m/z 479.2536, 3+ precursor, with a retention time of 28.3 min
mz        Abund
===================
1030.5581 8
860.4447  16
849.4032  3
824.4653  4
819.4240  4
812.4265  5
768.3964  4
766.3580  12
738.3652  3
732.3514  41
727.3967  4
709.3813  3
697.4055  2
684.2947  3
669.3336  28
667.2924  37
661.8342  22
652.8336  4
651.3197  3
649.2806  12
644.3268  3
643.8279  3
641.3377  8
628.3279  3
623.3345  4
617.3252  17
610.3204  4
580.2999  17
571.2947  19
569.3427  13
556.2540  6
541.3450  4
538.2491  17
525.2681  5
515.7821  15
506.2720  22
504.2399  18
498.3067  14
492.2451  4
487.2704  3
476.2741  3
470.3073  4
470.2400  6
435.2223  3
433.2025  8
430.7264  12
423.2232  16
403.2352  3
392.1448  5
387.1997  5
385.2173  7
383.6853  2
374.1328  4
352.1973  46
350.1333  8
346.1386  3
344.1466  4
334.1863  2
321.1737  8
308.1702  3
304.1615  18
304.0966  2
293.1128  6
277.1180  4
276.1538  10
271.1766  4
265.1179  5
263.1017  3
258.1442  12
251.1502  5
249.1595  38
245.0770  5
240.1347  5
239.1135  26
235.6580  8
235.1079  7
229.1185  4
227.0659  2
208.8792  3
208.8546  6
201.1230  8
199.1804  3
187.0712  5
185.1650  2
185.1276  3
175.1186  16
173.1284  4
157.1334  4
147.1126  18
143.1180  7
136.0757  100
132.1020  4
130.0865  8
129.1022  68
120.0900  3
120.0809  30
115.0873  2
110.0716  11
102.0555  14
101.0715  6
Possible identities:
#1 LYEGLKDLAEER [0.99]
PTMs: none | Calculated mass: 1434.7355 Da | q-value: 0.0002 | Residues the ladder does not order: none
Marked peaks: 175.1186 (y1) | 304.1615 (y2) | 433.2025 (y3) | 504.2399 (y4) | 617.3252 (y5) | 732.3514 (y6) | 860.4447 (y7) | 430.7264 (y7^2) | 487.2704 (y8^2) | 1030.5581 (y9) | 515.7821 (y9^2) | 580.2999 (y10^2) | 387.1997 (y10^3) | 661.8342 (y11^2) | 819.4240 (b7) | 571.2947 (y10-H2O^2) | 652.8336 (y11-H2O^2) | 249.1595 (a2) | 350.1333 (internal YEG) | 102.0555 (Imm-E) | 136.0757 (Imm-Y)
Likely interfering peptide: THLPGYVEDFEK (3+), giving 147.1126 (y1) | 239.1135 (b2) | 276.1538 (y2) | 352.1973 (b3) | 423.2232 (y3) | 506.2720 (b5) | 538.2491 (y4) | 667.2924 (y5) | 669.3336 (b6) | 766.3580 (y6)

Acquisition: Species of origin: Pocillopora acuta. Experimental condition: material: whole larvae (pool of 10); time: stage 4 settler. Digested with trypsin. For these measurements the instrument was Q Exactive HF and fragmentation was done by HCD.